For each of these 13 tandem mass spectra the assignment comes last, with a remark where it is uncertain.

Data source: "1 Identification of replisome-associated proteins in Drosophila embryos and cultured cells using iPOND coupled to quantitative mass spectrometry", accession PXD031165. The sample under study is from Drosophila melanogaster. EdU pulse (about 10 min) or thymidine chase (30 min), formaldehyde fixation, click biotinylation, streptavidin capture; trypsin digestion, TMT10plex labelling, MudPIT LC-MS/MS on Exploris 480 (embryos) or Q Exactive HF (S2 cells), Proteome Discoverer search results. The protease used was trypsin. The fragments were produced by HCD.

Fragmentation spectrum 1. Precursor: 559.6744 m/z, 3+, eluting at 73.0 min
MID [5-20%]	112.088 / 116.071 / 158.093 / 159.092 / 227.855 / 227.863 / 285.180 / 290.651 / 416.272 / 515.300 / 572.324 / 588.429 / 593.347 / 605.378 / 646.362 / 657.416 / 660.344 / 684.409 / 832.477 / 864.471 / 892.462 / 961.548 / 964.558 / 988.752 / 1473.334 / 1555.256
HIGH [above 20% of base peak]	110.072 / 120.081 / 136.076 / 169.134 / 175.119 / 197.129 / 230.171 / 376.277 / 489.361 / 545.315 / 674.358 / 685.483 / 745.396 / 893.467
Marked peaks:
376.28,y1 +K[TMT6plex]
489.36,y2 +I
588.43,y3 +V
685.48,y4 +P
416.27,b2 +[TMT6plex]-SV
545.32,b3 +E
674.36,b4 +E
745.40,b5 +A
892.46,b6 +F
646.36,a4
864.47,a6
169.13,int(VP-CO)
197.13,int(VP)
120.08,imm F
230.17,tag ion
893.47,b6 13C
Putative peptide: [TMT6plex]-SVEEAFVPVIK[TMT6plex] selected as M+1, very high

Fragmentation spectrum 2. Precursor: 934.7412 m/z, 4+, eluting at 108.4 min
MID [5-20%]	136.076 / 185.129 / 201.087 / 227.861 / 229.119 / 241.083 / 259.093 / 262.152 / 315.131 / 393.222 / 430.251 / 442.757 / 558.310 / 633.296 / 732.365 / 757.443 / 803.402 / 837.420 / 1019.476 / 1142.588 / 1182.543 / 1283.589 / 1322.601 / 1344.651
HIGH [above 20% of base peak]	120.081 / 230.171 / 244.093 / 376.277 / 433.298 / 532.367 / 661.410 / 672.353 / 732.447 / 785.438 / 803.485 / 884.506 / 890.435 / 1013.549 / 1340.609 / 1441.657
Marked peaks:
393.22,y6++
884.51,y7 +V
442.76,y7++
785.44,b4
1344.65,y11-NH3
136.08,imm Y
230.17,tag ion
Putative peptide: [TMT6plex]-WQLQSLQAQLGSQRYEQVMC[Carbamidomethyl]SVVPEVRER selected as M+2, low

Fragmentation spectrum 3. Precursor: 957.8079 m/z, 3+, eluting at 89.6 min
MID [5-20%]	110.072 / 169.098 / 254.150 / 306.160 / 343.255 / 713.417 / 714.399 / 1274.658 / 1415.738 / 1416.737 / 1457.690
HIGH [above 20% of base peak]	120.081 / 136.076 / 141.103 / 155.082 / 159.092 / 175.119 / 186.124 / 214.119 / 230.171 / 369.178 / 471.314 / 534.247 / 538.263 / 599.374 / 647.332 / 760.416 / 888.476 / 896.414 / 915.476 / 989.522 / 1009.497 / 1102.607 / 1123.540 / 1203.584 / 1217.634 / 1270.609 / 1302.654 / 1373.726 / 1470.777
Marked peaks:
175.12,y1 +R
538.26,y4 +SFE
896.41,y8
1009.50,y9 +I
1123.54,y10 +N
1270.61,y11 +F
343.26,b1 +[TMT6plex]-L
471.31,b2 +Q
599.37,b3 +Q
713.42,b4 +N
915.48,b6 +SN[Deamidated]
1203.58,b10
1302.65,b11 +V
1415.74,b12 +L
1274.66,a11
120.08,imm F
159.09,imm W
230.17,tag ion
1416.74,b12 13C
Putative peptide: [TMT6plex]-LQQNSN[Deamidated]SGSGVLWFNIGSVDSFER, low; [TMT6plex]-LQQN[Deamidated]SNSGSGVLWFNIGSVDSFER, low

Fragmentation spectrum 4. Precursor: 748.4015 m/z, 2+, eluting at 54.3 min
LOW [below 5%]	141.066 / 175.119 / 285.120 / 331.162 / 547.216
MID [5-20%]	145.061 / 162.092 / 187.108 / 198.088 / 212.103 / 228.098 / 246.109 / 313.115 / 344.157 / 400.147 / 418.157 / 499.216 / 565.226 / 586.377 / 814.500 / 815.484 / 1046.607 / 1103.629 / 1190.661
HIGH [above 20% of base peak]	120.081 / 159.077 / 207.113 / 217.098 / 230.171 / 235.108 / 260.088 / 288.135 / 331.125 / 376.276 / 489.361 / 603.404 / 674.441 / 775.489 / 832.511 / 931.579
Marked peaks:
376.28,y1 +K[TMT6plex]
489.36,y2 +I
603.40,y3 +N
674.44,y4 +A
775.49,y5 +T
832.51,y6 +G
931.58,y7 +V
1046.61,y8 +D
1103.63,y9 +G
1190.66,y10 +S
235.11,b2 +FS
565.23,b6
586.38,y3-NH3
814.50,y6-H2O
815.48,y6-NH3
217.10,b2-H2O
288.14,b3-H2O
547.22,b6-H2O
207.11,a2
141.07,int(SA-H2O)
145.06,int(SG)
159.08,int(SA)
228.10,int(SAS-H2O)
246.11,int(SAS)
260.09,int(SGD)
331.13,int(ASGD)
344.16,int(GTAN)
120.08,imm F
230.17,tag ion
Putative peptide: FSASGDVGTANIK[TMT6plex], very high

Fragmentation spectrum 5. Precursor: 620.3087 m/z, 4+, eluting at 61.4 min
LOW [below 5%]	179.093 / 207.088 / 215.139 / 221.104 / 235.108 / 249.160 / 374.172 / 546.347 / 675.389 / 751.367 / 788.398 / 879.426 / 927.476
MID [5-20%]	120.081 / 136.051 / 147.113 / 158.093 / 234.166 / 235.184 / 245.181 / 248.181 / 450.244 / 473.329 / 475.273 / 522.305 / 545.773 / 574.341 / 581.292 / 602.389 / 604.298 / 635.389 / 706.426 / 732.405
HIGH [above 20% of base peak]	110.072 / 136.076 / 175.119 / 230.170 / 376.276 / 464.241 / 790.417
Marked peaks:
175.12,y1 +R
522.31,y4 +YLA
635.39,y5 +L
706.43,y6 +A
475.27,b3 +[TMT6plex]-TSG
574.34,b4 +V
675.39,b5 +T
790.42,b6 +D
927.48,b7 +H
464.24,b7++
545.77,b8++ +Y
581.29,b9++ +A
158.09,y1-NH3
546.35,a4
235.11,int(YA)
110.07,imm H
136.08,imm Y
230.17,tag ion
Putative peptide: [TMT6plex]-TSGVTDHYALDDEHALYLAR selected as M+2, high

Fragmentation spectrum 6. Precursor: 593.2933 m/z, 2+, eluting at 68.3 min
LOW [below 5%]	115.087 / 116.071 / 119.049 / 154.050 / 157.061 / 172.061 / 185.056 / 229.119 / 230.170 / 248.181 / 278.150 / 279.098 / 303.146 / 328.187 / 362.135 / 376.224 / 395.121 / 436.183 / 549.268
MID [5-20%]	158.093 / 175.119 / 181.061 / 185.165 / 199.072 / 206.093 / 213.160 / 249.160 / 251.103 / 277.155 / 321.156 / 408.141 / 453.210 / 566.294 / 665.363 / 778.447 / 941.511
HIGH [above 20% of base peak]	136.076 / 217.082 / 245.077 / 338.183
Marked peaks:
175.12,y1 +R
338.18,y2 +Y
453.21,y3 +D
566.29,y4 +L
665.36,y5 +V
778.45,y6 +L
941.51,y7 +Y
245.08,b2 +DE
408.14,b3 +Y
158.09,y1-NH3
321.16,y2-NH3
436.18,y3-NH3
549.27,y4-NH3
217.08,a2
185.17,int(LV-CO)
213.16,int(LV)
229.12,int(LD)
249.16,int(YL-CO)
251.10,int(DY-CO)
277.16,int(YL)
279.10,int(DY)
328.19,int(VLD)
376.22,int(YLV)
136.08,imm Y
Putative peptide: DEYLVLDYR, very high

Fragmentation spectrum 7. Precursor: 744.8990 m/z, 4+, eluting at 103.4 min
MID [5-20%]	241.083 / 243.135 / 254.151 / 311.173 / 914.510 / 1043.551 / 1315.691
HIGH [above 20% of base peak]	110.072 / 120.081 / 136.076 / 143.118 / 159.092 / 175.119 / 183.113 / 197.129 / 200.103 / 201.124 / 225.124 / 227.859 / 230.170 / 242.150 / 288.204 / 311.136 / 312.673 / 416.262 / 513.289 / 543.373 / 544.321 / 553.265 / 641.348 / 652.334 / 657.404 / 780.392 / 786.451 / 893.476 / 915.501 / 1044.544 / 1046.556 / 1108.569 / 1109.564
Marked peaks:
175.12,y1 +R
288.20,y2 +I
416.26,y3 +Q
544.32,y4 +Q
657.40,y5 +L
786.45,y6 +Q[Deamidated]
1044.54,y8 +EE
1315.69,y11 +SAL
553.27,b2 +[TMT6plex]-YC[Carbamidomethyl]
652.33,b3 +V
780.39,b4 +Q
893.48,b5 +L
1108.57,b7 +SQ
183.11,int(LS-H2O)
200.10,int(QA)
201.12,int(LS)
225.12,int(LE-H2O)
242.15,int(QL)
243.14,int(LE)
136.08,imm Y
230.17,tag ion
1109.56,b7 13C
Putative peptide: [TMT6plex]-YC[Carbamidomethyl]VQLSQIQAQISALEEQ[Deamidated]LQQIR, high; [TMT6plex]-YC[Carbamidomethyl]VQLSQIQAQISALEEQLQQIR selected as M+1, very low

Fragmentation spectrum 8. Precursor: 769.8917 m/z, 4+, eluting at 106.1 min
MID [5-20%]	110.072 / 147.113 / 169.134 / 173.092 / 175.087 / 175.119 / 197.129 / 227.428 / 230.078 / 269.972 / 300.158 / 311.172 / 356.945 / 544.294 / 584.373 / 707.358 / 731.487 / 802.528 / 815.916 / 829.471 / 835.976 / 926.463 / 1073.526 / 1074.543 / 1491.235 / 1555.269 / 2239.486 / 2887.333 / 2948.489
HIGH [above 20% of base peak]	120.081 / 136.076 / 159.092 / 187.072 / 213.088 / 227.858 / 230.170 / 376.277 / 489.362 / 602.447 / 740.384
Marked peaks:
376.28,y1 +K[TMT6plex]
489.36,y2 +I
602.45,y3 +L
731.49,y4 +E
802.53,y5 +A
740.38,b4
926.46,b5 +W
1073.53,b6 +F
169.13,int(PV-CO)
197.13,int(PV)
213.09,int(DP)
230.08,int(DN)
311.17,int(PVN)
120.08,imm F
159.09,imm W
230.17,tag ion
Putative peptide: [TMT6plex]-TFFDWFSDNTDPVNDEIAELIK[TMT6plex] selected as M+2, high

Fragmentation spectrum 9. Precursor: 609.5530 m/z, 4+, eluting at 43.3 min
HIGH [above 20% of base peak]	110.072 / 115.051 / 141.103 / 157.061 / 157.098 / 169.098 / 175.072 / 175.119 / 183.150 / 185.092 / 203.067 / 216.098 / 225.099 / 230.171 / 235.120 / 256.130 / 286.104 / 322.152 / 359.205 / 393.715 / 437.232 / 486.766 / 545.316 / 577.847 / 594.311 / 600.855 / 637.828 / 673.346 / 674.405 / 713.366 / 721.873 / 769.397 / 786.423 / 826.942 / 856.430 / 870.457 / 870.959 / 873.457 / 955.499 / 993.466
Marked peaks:
175.12,y1 +R
359.21,y3 +PS
786.42,y7
393.72,y7++
873.46,y8 +S
437.23,y8++
486.77,y9++ +V
594.31,y11++ +SQ
637.83,y12++ +S
673.35,y13++ +A
721.87,y14++ +P
826.94,y16++ +PL
870.46,y17++ +S
203.07,b2 +SD
993.47,b10
769.40,y7-NH3
856.43,y8-NH3
955.50,y9-NH3
713.37,y14-NH3++
286.10,b3-H2O
175.07,a2
141.10,int(PA-CO)
157.10,int(SP-CO)
169.10,int(PA)
185.09,int(SP)
216.10,int(SQ)
225.10,int(HS)
235.12,int(PH)
256.13,int(ASP)
322.15,int(SPH)
110.07,imm H
870.96,y17++ 13C
Putative peptide: SDTASPHSPLPASSQVSPSSRPSR, very high

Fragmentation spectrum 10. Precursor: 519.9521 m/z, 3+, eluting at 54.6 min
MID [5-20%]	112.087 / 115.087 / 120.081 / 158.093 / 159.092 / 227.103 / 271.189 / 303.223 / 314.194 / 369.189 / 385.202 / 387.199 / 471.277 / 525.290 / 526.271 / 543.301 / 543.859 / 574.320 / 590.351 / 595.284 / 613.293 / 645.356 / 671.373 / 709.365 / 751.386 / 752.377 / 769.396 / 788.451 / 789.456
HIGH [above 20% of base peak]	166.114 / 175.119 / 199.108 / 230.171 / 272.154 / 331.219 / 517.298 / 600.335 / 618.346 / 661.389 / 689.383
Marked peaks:
175.12,y1 +R
166.11,y2++ +R
543.30,y4 +PD
272.15,y4++
769.40,y6 +PE
385.20,y6++
331.22,b1 +[TMT6plex]-T
517.30,b2 +W
618.35,b3 +T
689.38,b4 +A
788.45,b5 +V
158.09,y1-NH3
314.19,y2-NH3
525.29,y4-H2O
526.27,y4-NH3
751.39,y6-H2O
752.38,y6-NH3
600.34,b3-H2O
671.37,b4-H2O
303.22,a1
590.35,a3
661.39,a4
199.11,int(PE-CO)
227.10,int(PE)
369.19,int(PDR)
595.28,int(PEPDR)
112.09,imm R-NH3
159.09,imm W
230.17,tag ion
789.46,b5 13C
Putative peptide: [TMT6plex]-TWTAVPEPDRR selected as M+1, very high

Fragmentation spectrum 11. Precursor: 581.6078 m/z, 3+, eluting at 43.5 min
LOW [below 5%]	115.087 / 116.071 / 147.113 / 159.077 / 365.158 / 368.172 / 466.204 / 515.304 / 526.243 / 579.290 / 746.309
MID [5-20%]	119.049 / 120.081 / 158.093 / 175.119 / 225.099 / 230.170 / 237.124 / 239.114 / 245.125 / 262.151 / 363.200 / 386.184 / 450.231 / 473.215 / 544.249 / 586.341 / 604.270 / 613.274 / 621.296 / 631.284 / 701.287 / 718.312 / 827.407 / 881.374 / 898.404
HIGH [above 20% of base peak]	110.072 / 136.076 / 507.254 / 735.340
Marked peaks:
175.12,y1 +R
262.15,y2 +S
363.20,y3 +T
450.23,y4 +S
507.25,y5 +G
621.30,y6 +N
735.34,y7 +N
368.17,y7++
898.40,y8 +Y
386.18,b3 +FTH
473.22,b4 +S
544.25,b5 +A
631.28,b6 +S
158.09,y1-NH3
245.13,y2-NH3
604.27,y6-NH3
718.31,y7-NH3
881.37,y8-NH3
526.24,b5-H2O
613.27,b6-H2O
827.41,b8-H2O
159.08,int(SA)
225.10,int(HS)
239.11,int(TH)
110.07,imm H
120.08,imm F
136.08,imm Y
Putative peptide: FTHSASLTYNNGSTSR, very high

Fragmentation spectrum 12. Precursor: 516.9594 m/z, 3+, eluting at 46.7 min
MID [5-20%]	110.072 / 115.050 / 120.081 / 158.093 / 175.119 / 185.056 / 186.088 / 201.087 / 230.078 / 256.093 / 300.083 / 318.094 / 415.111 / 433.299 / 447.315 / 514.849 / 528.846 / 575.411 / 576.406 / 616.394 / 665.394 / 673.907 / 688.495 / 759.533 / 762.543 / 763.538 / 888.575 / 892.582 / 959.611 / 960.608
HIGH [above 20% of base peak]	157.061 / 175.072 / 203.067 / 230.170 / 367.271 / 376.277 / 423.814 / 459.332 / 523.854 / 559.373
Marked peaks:
376.28,y1 +K[TMT6plex]
367.27,y2++ +K[TMT6plex]
423.81,y3++ +L
459.33,y4++ +A
523.85,y5++ +E
559.37,y6++ +A
616.39,y7++ +N
673.91,y8++ +D
203.07,b2 +SD
318.09,b3 +D
514.85,y5-H2O++
665.39,y8-NH3++
185.06,b2-H2O
300.08,b3-H2O
415.11,b4-NH3
175.07,a2
158.09,int(NA-CO)
186.09,int(NA)
201.09,int(AE)
230.08,int(DN)
230.17,tag ion
Putative peptide: SDDNAEALK[TMT6plex]K[TMT6plex], very high

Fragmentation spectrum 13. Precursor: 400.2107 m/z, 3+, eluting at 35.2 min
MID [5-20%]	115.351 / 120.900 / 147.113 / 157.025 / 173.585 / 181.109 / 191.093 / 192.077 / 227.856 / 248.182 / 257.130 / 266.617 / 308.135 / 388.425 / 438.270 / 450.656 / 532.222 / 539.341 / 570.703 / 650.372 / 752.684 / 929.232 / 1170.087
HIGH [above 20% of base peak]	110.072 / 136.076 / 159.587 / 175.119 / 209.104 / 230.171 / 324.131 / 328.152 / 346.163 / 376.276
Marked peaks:
376.28,y1 +K[TMT6plex]
539.34,y2 +Y
209.10,b2 +HA
346.16,b3 +H
173.59,b3++
532.22,b5 +AD
266.62,b5++
650.37,y3-NH3
191.09,b2-H2O
328.15,b3-H2O
181.11,a2
324.13,int(HAD)
110.07,imm H
136.08,imm Y
230.17,tag ion
Putative peptide: HAHADQYK[TMT6plex], very high